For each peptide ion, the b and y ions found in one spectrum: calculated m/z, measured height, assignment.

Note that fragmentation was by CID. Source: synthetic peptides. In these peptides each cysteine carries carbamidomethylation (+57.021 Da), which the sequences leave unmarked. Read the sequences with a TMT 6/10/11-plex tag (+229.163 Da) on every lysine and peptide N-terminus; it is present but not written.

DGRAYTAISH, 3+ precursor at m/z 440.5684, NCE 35
  156.077 = 100 y1
  243.109 = 50 y2
  279.664 = 20 b3++
  315.182 = 10 b4++
  345.197 = 180 b1
  346.174 = 30 y6++
  356.193 = 30 y3
  381.693 = 30 y7++
  396.714 = 110 b5++
  402.219 = 50 b2
  427.230 = 130 y4
  447.238 = 30 b6++
  459.743 = 20 y8++
  482.756 = 160 b7++
  488.254 = 380 y9++
  528.278 = 130 y5
  539.298 = 520 b8++
  558.320 = 30 b3
  582.814 = 1000 b9++
  964.505 = 10 b7

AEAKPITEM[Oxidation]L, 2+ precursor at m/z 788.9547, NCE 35
  279.137 = 20 y2
  301.207 = 60 b1
  430.250 = 190 b2
  478.302 = 10 b5++
  501.287 = 60 b3
  509.228 = 20 y4
  534.845 = 260 b6++
  585.368 = 210 b7++
  649.890 = 1000 b8++
  719.364 = 190 y6
  723.407 = 300 b9++
  858.545 = 370 b4
  1068.682 = 90 b6
  1076.622 = 40 y7
  1147.659 = 90 y8
  1169.729 = 30 b7
  1276.702 = 40 y9
  1298.772 = 40 b8

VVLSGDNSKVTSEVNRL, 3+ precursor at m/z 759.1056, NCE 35
  329.239 = 243 b1
  402.246 = 27 y3
  428.307 = 216 b2
  501.314 = 162 y4
  541.391 = 162 b3
  628.423 = 135 b4
  630.357 = 54 y5
  637.885 = 108 y9++
  679.906 = 297 b9++
  681.401 = 270 y10++
  685.445 = 54 b5
  717.389 = 108 y6
  729.440 = 324 b10++
  738.423 = 1000 y11++
  779.964 = 81 b11++
  795.936 = 27 y12++
  800.472 = 676 b6
  818.437 = 162 y7
  823.480 = 108 b12++
  824.447 = 135 y13++
  867.963 = 351 y14++
  888.001 = 514 b13++
  914.514 = 54 b7
  917.505 = 216 y8
  924.505 = 378 y15++
  937.535 = 162 b14++
  974.039 = 757 y16++
  994.557 = 189 b15++
  1001.547 = 27 b8
  1361.795 = 54 y10

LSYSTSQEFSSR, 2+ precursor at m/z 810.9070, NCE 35
  262.151 = 20 y2
  343.254 = 370 b1
  349.183 = 50 y3
  377.180 = 20 y6++
  430.286 = 240 b2
  471.220 = 30 y8++
  496.251 = 450 y4
  593.350 = 250 b3
  596.267 = 10 y10++
  625.294 = 70 y5
  639.784 = 20 y11++
  680.382 = 280 b4
  753.353 = 160 y6
  781.429 = 300 b5
  840.385 = 200 y7
  868.461 = 190 b6
  941.432 = 190 y8
  996.520 = 250 b7
  1028.464 = 500 y9
  1125.562 = 720 b8
  1191.528 = 430 y10
  1272.631 = 260 b9
  1278.560 = 1000 y11
  1359.663 = 80 b10
  1446.695 = 170 b11

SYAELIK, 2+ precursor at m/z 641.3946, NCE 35
  317.202 = 240 b1
  376.276 = 1000 y1
  480.266 = 370 b2
  489.360 = 580 y2
  551.303 = 390 b3
  602.444 = 780 y3
  680.345 = 820 b4
  731.486 = 410 y4
  793.429 = 660 b5
  802.524 = 490 y5
  906.513 = 680 b6
  965.587 = 440 y6